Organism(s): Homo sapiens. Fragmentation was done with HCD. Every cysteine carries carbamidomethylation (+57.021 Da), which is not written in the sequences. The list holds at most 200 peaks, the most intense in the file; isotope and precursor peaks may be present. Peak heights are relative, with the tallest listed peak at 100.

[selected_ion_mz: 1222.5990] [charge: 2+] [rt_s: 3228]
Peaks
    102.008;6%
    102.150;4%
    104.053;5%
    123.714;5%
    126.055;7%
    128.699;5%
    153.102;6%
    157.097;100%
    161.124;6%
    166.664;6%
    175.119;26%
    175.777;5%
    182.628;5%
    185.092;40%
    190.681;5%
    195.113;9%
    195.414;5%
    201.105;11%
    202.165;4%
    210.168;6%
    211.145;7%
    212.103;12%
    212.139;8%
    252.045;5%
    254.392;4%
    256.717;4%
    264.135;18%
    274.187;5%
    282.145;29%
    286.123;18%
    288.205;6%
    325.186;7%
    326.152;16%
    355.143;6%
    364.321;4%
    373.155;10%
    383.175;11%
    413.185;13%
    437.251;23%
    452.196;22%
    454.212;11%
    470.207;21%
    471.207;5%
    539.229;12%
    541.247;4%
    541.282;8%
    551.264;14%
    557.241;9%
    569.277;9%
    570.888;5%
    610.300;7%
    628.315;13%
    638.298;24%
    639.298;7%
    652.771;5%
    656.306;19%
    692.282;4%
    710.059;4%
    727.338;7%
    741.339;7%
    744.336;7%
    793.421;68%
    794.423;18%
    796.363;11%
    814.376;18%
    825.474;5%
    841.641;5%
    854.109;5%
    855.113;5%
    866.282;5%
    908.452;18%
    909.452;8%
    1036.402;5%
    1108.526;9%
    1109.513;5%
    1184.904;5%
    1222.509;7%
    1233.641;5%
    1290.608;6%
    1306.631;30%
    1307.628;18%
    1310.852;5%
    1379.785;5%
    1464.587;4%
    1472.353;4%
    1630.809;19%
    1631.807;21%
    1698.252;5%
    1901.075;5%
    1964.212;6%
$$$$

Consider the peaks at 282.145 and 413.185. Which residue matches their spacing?
Peak-to-peak difference 131.040; matches methionine (M), residue mass 131.040.

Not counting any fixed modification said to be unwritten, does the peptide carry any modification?
No reportable modification.

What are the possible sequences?
- SPPMGSVSAPNLPTAEDNLEYVR, 99%

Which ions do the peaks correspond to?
{"104.05": "imm(M)", "157.10": "a2", "175.12": "y1", "185.09": "b2", "195.11": "int. PP", "211.15": "int. LP", "212.10": "int. PN", "264.14": "b3-H2O", "274.19": "y2", "282.15": "b3", "286.12": "int. PMG", "325.19": "int. PNL", "326.15": "int. PPM", "373.16": "int. PMGS", "383.18": "int. PPMG", "413.19": "b4", "437.25": "y3", "452.20": "b5-H2O", "470.21": "b5", "471.21": "b5 13C", "539.23": "b6-H2O", "557.24": "b6", "569.28": "int. PPMGSV", "628.32": "a7", "638.30": "b7-H2O", "639.30": "b7-H2O 13C", "656.31": "b7", "793.42": "y6", "794.42": "y6 13C", "796.36": "b9-H2O", "814.38": "b9", "908.45": "y7", "909.45": "y7 13C", "1108.53": "y9", "1306.63": "y11", "1307.63": "y11 13C", "1630.81": "y14", "1631.81": "y14 13C"}

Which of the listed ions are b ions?
b2, b3, b4, b5, b6, b7 and b9.

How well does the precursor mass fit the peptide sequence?
The calculated value is m/z 1222.5917, and the resulting error is +5.9 ppm.

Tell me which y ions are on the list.
y1, y2, y3, y6, y7, y9, y11 and y14.

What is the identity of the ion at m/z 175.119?
Ion y1 is the peak at m/z 175.119: the last residue (R), charge 1+.